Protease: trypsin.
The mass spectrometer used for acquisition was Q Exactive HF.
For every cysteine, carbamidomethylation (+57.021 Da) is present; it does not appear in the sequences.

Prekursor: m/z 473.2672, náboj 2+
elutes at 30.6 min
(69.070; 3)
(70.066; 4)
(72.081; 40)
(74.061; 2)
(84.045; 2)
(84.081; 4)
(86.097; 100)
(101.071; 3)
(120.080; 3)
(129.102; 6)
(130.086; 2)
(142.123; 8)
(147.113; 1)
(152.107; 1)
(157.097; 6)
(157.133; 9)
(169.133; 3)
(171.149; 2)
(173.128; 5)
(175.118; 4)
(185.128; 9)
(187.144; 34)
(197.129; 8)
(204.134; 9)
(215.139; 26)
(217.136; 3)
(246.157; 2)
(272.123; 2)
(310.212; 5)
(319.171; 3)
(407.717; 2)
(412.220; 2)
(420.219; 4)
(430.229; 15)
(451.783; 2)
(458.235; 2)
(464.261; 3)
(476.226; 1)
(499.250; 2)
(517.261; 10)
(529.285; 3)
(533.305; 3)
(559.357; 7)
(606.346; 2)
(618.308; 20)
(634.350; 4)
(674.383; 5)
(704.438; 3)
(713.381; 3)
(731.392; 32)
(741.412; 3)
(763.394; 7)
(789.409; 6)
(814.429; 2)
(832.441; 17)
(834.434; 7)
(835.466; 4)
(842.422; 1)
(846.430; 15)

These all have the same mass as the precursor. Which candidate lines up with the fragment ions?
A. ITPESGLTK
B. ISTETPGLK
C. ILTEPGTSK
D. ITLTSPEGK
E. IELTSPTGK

Candidate D. Matching the b and y ions to the spectrum gives 5 for A, 2 for B, 3 for C, 8 for D and 3 for E.

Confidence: high, 99%
Labelled peaks: 70.07 = imm(P) | 74.06 = imm(T) | 84.05 = imm(E-H2O) | 84.08 = imm(K-NH3) | 86.10 = imm(L/I) | 129.10 = y1-H2O | 130.09 = y1-NH3 | 147.11 = y1 | 187.14 = a2 | 197.13 = b2-H2O | 204.13 = y2 | 215.14 = b2 | 310.21 = b3-H2O | 407.72 = y8-H2O++ | 412.22 = y4-H2O | 430.23 = y4 | 464.26 = precursor-H2O++ | 499.25 = y5-H2O | 517.26 = y5 | 618.31 = y6 | 713.38 = y7-H2O | 731.39 = y7 | 814.43 = y8-H2O | 832.44 = y8
Likely also present: IAETLTGSR [z=2] - 175.12 = y1 | 185.13 = b2 | 319.17 = y3 | 420.22 = y4 | 533.31 = y5 | 634.35 = y6 | 763.39 = y7 | 834.43 = y8